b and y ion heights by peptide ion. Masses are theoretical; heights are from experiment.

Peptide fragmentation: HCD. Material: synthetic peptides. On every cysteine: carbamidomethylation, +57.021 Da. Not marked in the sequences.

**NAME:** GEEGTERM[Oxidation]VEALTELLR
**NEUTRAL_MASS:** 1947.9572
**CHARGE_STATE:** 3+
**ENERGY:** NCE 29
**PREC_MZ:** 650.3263
Mass	norm. int.	annotation
175.12	70	y1
288.20	120	y2
401.29	130	y3
453.68	470	b8++
503.22	120	b9++
530.33	310	y4
567.74	330	b10++
603.26	90	b11++
631.38	990	y5
710.32	80	b13++
744.46	670	y6
759.33	510	b7
815.50	1000	y7
906.36	970	b8
944.54	810	y8
1005.43	230	b9
1043.61	120	y9
1205.51	150	b11

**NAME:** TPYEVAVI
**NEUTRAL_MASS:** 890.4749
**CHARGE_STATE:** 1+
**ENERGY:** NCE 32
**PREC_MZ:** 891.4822
Mass	norm. int.	annotation
199.11	180	b2
362.17	300	b3
491.21	1000	b4
590.28	380	b5
661.32	510	b6

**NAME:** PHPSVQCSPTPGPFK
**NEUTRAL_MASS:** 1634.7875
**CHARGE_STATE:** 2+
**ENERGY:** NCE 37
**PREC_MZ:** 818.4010
Mass	norm. int.	annotation
147.11	50	y1
235.12	1000	b2
294.18	30	y2
391.23	110	y3
419.20	10	b4
448.26	80	y4
545.31	630	y5
646.36	30	y6
701.35	50	y13++
743.41	170	y7
830.44	100	y8
990.47	90	y9
1118.53	60	y10
1217.60	50	y11
1304.63	60	y12
1401.68	290	y13

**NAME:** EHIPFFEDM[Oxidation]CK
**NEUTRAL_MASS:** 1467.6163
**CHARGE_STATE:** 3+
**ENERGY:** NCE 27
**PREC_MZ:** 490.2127
Mass	norm. int.	annotation
147.11	130	y1
227.59	10	y3++
267.11	250	b2
285.11	40	y4++
307.14	170	y2
349.63	20	y5++
380.19	890	b3
386.19	10	b6++
423.16	160	y6++
454.18	190	y3
477.25	170	b4
545.22	10	y8++
569.21	750	y4
624.31	940	b5
698.25	1000	y5
771.38	150	b6
845.32	330	y6
900.43	20	b7

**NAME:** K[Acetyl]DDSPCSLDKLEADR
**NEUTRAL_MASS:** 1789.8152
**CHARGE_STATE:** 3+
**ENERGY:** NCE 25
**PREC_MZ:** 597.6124
Mass	norm. int.	annotation
175.12	70	y1
286.14	220	b2
361.18	40	y3
366.21	60	y6++
401.17	80	b3
423.72	40	y7++
480.26	20	y8++
488.20	90	b4
490.23	90	y4
523.78	20	y9++
603.31	90	y5
603.79	50	y10++
651.31	20	b11++
652.32	490	y11++
695.84	370	y12++
715.83	30	b12++
731.40	30	y6
753.35	1000	y13++
808.86	40	b14++
810.86	640	y14++
846.43	70	y7
959.52	20	y8
1046.55	20	y9
1060.43	40	b9

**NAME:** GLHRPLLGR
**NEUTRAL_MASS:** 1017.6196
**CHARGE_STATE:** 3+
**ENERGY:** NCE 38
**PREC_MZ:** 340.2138
Mass	norm. int.	annotation
171.11	60	b2
175.12	680	y1
232.14	240	y2
232.64	20	b4++
278.18	40	y5++
308.17	30	b3
345.22	370	y3
356.23	230	y6++
424.76	330	y7++
458.31	210	y4
464.27	20	b4
555.36	1000	y5
674.41	30	b6

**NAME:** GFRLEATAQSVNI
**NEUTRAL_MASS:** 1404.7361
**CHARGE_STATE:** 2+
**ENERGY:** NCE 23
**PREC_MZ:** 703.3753
Mass	norm. int.	annotation
132.10	30	y1
246.14	900	y2
345.21	100	y3
361.20	50	b3
432.25	160	y4
487.76	190	b9++
531.27	320	b10++
560.30	60	y5
580.81	190	b11++
603.32	170	b5
631.34	60	y6
637.83	260	b12++
674.36	160	b6
732.39	50	y7
775.41	190	b7
803.43	80	y8
846.45	250	b8
974.51	470	b9
1061.54	260	b10
1160.61	1000	b11
1274.65	50	b12